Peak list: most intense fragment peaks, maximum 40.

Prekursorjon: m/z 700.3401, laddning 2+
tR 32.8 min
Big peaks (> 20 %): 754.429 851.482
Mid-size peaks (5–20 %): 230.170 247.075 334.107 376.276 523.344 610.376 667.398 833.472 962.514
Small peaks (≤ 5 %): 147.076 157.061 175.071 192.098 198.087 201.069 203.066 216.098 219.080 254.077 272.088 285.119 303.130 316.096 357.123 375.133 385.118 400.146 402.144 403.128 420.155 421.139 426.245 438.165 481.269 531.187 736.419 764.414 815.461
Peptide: MDSSQPSGSFK(+229.16)
Confidence: 0.99
Also possible: none
Mods: a TMT 6/10/11-plex tag on K11; Formula: C56[13C]4H95N14[15N]O21S; Mass error: +0.3 ppm; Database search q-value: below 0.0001; From protein: L-serine dehydratase/L-threonine deaminase (Sds, Q8VBT2); Residues: 31-41; Organism: Mus musculus; Stretches of unproven order: M1-D2
Peak assignments: 147.076 is internal SS-CO, 157.061 is internal SS-H2O, 175.071 is internal SS, 198.087 is internal SQ-H2O, 203.066 is internal DS, 216.098 is internal SQ, 219.080 is a2, 230.170 is cleaved tag, 247.075 is b2, 285.119 is internal SSQ-H2O, 303.130 is internal SSQ, 316.096 is b3-H2O, 334.107 is b3, 376.276 is y1, 403.128 is b4-H2O, 421.139 is b4, 426.245 is y6²⁺, 481.269 is y7-H2O²⁺, 523.344 is y2, 531.187 is b5-H2O, 610.376 is y3, 667.398 is y4, 736.419 is y5-H2O, 754.429 is y5, 833.472 is y6-H2O, 851.482 is y6, 962.514 is y7-NH3

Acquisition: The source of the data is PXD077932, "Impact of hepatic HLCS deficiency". The sample derives from Mus musculus. The sample: run type: fraction series; material: liver; genotype: Hlcs floxed; time: 24 h fasted; tmt mix: eGFP-injected control and iCre-injected Hlcs liver knockout; fraction: 24. Enzyme: trypsin. For these measurements the instrument was Orbitrap Fusion Lumos and fragmentation was done by HCD.